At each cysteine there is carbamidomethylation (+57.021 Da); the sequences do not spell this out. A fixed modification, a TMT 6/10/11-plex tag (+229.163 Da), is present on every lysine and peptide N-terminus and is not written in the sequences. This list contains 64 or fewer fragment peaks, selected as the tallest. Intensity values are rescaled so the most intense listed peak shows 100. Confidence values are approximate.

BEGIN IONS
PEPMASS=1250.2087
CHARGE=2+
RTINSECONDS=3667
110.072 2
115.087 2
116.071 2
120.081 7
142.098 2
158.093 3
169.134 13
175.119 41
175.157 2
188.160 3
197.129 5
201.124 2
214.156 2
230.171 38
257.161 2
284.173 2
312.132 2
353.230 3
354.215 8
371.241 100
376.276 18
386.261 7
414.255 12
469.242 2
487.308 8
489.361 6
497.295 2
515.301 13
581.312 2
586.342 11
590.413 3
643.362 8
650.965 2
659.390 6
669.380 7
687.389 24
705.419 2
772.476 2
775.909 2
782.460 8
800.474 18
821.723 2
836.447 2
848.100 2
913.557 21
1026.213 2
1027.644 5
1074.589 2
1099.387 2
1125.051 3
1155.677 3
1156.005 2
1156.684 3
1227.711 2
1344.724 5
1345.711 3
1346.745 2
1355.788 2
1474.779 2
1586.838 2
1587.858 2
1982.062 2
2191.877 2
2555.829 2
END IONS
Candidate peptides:
1. PSTATLLLEAQAATGFLVDPVR | 90%
Mods: only the fixed ones | Calculated monoisotopic mass: 2498.3947 Da | Mass error: +3.2 ppm | Cleavages seen: 10 of 21 | Protein's organism: Mus musculus
Peak assignments:
| m/z | ion |
|---|---|
| 120.081 | Imm-F |
| 158.093 | y1-NH3 |
| 169.134 | internal PV-CO |
| 175.119 | y1 |
| 197.129 | internal PV |
| 230.171 | tag ion |
| 257.161 | y2-NH3 |
| 353.230 | y3-H2O |
| 354.215 | y3-NH3 |
| 371.241 | y3 |
| 386.261 | a2 |
| 414.255 | b2 |
| 469.242 | y4-NH3 |
| 487.308 | a3 |
| 497.295 | b3-H2O |
| 515.301 | b3 |
| 586.342 | b4 |
| 659.390 | a5 |
| 669.380 | b5-H2O |
| 687.389 | b5 |
| 772.476 | a6 |
| 782.460 | b6-H2O |
| 800.474 | b6 |
| 913.557 | b7 |
| 1074.589 | y10 |
| 1155.677 | b9 |
| 1156.684 | b9 M+1 |
| 1344.724 | y13 |
| 1586.838 | y15 |

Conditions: In terms of species, the sample is from Mus musculus. Conditions of this sample: strain: C57BL/6 background; material: tibialis anterior muscle; health: mixed: healthy and Duchenne muscular dystrophy models; multiplexed genotypes: wild type, mdx, mdx52 (3 mice each); fraction: IEF fraction 41. Protein cleavage by trypsin. The fragmentation method was HCD, and the measurements were made on Q Exactive.